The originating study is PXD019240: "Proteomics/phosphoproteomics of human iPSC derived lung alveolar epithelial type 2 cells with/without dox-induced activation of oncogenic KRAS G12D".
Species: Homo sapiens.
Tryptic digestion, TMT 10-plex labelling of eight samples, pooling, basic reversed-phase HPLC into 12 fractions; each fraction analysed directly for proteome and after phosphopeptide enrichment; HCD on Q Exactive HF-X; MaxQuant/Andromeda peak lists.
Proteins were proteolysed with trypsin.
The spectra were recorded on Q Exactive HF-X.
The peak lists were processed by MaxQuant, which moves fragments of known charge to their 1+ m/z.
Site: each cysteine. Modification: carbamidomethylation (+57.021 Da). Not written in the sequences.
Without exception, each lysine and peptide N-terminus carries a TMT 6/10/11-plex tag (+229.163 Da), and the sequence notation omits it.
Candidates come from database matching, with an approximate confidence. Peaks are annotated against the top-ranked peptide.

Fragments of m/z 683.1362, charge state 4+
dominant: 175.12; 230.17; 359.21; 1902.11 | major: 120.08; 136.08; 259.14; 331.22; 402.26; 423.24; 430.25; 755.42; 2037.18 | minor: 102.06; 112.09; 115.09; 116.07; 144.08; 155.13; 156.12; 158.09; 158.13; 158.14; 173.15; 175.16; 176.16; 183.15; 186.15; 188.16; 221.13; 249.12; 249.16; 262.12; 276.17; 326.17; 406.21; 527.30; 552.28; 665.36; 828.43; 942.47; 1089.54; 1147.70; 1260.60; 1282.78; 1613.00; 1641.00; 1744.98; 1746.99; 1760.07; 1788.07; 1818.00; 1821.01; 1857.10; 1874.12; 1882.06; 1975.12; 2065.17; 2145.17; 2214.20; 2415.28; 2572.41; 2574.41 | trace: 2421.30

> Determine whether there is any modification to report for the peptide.
No, none.

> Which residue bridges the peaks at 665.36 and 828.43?
The two peaks differ by 163.07; this matches tyrosine (Y), residue mass 163.06.

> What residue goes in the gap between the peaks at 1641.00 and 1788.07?
The residue mass of phenylalanine (F) is 147.07, which matches the gap of 147.07.

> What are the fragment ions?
[(175.12, "y1"), (276.17, "y2"), (423.24, "y3"), (552.28, "y4"), (665.36, "y5"), (828.43, "y6"), (942.47, "y7"), (1089.54, "y8"), (1260.60, "y10"), (1975.12, "y12"), (359.21, "b1"), (430.25, "b2"), (527.30, "b3"), (755.42, "b5"), (1641.00, "b9"), (1788.07, "b10"), (1902.11, "b11"), (2065.17, "b12"), (158.09, "y1-NH3"), (259.14, "y2-NH3"), (406.21, "y3-NH3"), (331.22, "a1"), (402.26, "a2"), (1613.00, "a9"), (1760.07, "a10"), (1874.12, "a11"), (2037.18, "a12"), (221.13, "int. FT-CO"), (249.12, "int. FT"), (262.12, "int. NF"), (326.17, "int. PID"), (102.06, "imm E"), (112.09, "imm R-NH3"), (120.08, "imm F"), (136.08, "imm Y"), (230.17, "intact tag")]

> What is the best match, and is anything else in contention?
EAPIDKKGNFNYIEFTR
How sure: 99%

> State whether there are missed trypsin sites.
Count: 2. Location: after K6 and K7.

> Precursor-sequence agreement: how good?
A theoretical m/z of 683.1362 puts the error at 0.0 ppm.

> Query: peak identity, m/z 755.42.
The annotation at m/z 755.42 is b5, which stands for the first 5 residues (EAPID), charge 1+.

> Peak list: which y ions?
y1, y2, y3, y4, y5, y6, y7, y8, y10 and y12.